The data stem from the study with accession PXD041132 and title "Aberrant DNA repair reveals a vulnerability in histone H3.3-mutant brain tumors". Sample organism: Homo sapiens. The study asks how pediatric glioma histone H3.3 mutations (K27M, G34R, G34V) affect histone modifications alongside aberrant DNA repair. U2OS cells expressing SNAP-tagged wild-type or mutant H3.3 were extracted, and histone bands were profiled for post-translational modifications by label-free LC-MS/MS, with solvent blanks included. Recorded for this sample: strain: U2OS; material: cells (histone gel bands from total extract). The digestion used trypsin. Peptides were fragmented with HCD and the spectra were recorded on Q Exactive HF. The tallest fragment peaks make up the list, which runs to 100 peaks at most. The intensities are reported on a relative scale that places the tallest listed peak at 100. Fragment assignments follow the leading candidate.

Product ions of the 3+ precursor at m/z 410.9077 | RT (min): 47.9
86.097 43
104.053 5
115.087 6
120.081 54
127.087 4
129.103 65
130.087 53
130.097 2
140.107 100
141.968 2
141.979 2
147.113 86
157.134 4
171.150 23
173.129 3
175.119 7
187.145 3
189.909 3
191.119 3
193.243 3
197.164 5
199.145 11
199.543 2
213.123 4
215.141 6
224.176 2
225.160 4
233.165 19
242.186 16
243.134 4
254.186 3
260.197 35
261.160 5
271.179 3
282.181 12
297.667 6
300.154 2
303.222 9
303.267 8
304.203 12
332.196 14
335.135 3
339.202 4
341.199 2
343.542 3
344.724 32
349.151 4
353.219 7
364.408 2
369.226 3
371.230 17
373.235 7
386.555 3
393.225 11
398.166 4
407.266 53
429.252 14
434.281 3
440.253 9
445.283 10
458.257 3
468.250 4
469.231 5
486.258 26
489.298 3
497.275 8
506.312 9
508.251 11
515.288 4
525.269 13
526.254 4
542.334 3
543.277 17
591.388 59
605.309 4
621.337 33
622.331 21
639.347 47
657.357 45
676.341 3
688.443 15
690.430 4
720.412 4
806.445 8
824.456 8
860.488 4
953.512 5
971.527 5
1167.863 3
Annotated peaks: 147.113 y1 | 129.103 y1-H2O | 591.388 y4 | 120.081 F immonium | 407.266 y3 | 130.087 y1-NH3 | 86.097 L/I immonium | 260.197 y2 | 344.724 y5²⁺ | 486.258 b4 | 233.165 int(FL-CO) | 371.230 b3 | 543.277 b5 | 242.186 b2 | 688.443 y5 | 332.196 int(K[Propionyl]F) | 429.252 int(PK[Propionyl]F) | 525.269 b5-H2O | 282.181 int(PK[Propionyl]) | 304.203 int(K[Propionyl]F-CO) | 445.283 int(K[Propionyl]FL) | 806.445 b7-H2O | 824.456 b7 | 373.235 y6²⁺ | 353.219 b3-H2O | 215.141 int(LE-CO) | 971.527 b8 | 261.160 int(FL) | 953.512 b8-H2O | 469.231 b4-NH3 | 468.250 b4-H2O | 225.160 b2-NH3 | 860.488 y7 | 243.134 int(LE) | 526.254 b5-NH3 | 339.202 int(GPK[Propionyl]) | 542.334 int(PK[Propionyl]FL) | 254.186 int(PK[Propionyl]-CO) | 224.176 b2-H2O
Call: KLEDGPK[Propionyl]FLK
Est. probability: 0.90
Chemical formula: C58H95N13O16
Theoretical neutral mass: 1229.7020 Da
Precursor error: -0.6 ppm
Backbone bonds with an ion: 8 of 9
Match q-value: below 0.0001
Precursor neutral mass: 1229.701 Da
Residues whose order the peaks leave open: K1-L2